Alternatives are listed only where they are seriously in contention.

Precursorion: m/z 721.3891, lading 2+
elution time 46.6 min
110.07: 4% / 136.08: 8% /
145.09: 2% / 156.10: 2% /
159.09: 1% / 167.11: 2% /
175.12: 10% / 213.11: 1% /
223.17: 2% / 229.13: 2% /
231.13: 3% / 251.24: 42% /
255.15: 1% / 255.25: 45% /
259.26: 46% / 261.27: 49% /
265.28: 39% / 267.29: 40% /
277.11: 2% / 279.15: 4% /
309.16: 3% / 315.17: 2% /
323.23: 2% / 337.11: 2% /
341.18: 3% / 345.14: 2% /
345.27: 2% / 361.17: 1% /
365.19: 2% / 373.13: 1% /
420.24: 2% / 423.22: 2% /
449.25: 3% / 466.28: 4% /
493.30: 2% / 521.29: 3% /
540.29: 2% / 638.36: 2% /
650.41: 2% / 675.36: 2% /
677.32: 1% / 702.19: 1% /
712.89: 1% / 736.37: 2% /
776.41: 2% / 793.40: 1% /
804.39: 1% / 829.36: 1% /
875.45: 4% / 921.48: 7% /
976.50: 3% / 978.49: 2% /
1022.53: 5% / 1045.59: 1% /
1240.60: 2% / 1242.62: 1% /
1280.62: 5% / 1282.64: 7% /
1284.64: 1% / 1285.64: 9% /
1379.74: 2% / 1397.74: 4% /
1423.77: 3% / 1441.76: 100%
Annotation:
  175.12 y1
  255.15 y2-NH3
  420.24 b1
  449.25 y4-NH3
  466.28 y4
  493.30 a2
  521.29 b2
  638.36 y6
  675.36 b4
  776.41 a5
  804.39 b5
  875.45 b6
  921.48 y9
  976.50 b7
  1022.53 y10
  1441.76 precursor
Peptide matches:
#1 (+304.21)-DTPGEATPPPR | 0.65
#2 something unlisted | 0.35

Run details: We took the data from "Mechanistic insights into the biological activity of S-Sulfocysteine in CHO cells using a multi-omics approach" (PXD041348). This sample is of Cricetulus griseus origin. The peptides result from digestion with trypsin. Instrument | timsTOF Pro.